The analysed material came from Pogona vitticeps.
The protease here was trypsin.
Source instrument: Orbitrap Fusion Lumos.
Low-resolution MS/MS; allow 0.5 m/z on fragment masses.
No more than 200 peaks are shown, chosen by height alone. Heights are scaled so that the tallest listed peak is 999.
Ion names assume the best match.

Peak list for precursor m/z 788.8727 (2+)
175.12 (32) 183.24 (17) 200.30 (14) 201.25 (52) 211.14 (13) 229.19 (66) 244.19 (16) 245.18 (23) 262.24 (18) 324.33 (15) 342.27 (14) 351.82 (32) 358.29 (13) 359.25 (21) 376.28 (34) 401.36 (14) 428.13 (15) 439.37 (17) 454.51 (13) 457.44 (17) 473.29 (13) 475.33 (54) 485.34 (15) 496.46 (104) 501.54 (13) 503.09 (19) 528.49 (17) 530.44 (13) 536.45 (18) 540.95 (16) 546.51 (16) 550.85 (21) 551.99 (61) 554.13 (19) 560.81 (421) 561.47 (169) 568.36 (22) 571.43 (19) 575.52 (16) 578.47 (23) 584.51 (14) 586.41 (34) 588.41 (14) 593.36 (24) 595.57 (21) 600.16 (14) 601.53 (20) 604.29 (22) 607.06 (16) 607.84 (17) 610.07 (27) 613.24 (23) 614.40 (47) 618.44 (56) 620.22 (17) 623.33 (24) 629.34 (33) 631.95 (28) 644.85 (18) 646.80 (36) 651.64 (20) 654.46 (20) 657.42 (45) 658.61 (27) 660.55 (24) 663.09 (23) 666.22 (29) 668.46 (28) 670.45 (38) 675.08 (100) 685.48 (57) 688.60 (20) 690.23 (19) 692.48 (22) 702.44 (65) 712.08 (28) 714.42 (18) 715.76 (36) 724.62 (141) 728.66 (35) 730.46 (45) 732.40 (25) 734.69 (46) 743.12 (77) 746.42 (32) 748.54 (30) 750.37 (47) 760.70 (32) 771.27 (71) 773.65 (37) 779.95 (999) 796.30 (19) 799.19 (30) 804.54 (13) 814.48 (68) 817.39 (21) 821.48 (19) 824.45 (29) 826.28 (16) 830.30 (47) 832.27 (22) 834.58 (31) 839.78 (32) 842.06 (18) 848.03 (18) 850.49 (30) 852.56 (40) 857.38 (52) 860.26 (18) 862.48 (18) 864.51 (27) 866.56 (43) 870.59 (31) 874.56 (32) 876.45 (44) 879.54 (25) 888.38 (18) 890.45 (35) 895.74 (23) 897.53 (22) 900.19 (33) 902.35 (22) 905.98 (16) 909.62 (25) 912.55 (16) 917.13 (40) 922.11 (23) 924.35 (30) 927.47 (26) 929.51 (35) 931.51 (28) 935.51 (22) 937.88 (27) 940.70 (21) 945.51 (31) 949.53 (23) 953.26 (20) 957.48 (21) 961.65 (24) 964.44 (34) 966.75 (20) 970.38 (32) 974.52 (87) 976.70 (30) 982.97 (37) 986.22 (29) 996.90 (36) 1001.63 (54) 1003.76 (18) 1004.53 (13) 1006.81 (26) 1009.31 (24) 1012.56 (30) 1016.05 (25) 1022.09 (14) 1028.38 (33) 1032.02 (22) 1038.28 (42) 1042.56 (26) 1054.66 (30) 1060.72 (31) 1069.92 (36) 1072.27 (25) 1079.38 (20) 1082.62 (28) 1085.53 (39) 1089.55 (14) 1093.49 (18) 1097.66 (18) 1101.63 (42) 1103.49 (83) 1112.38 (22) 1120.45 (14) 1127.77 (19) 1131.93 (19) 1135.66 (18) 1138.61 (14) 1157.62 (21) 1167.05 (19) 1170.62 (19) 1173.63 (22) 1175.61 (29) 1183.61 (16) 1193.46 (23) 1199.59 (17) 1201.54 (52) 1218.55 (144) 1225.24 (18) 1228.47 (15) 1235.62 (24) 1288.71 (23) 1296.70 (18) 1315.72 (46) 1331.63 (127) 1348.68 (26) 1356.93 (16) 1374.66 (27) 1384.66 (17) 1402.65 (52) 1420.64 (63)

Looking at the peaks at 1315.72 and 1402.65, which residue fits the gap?
Between the peaks lies a gap of 86.93, matching serine (S), for which the residue mass is 87.03.

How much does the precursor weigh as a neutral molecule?
1575.731 Da, which is the difference m/z − 1.00728 multiplied by 2.

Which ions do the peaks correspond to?
779.95: precursor-H2O 2+, 560.81: y9 2+, 1218.55: y10-NH3, 724.62: y12 2+, 1331.63: y11-NH3, 496.46: y8 2+, 675.08: y11 2+, 974.52: y8-NH3, 1103.49: y9-NH3, 814.48: y7-NH3, 229.19: b2, 702.44: y6, 475.33: y4, 201.25: a2, 1201.54: b10, 857.38: b7-H2O, 1402.65: b12, 614.40: y5-NH3, 1315.72: b11, 1085.53: b9-NH3, 376.28: y3, 746.42: b6, 175.12: y1, 1348.68: y11, 1235.62: y10, 245.18: y2-NH3, 568.36: b5-H2O, 359.25: y3-NH3

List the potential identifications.
EVLDEC[+57.0215]EARVNSR, probability 99%

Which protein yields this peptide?
Cytochrome b-c1 complex subunit 6 (UQCRH, A0ABM5G7Q4), residues 45 to 57.

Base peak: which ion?
m/z 779.95 represents precursor-H2O 2+, namely the whole peptide after loss of water.

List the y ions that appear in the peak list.
y1, y3, y4, y6, y8, y9, y10, y11 and y12.

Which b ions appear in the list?
b2, b6, b10, b11 and b12.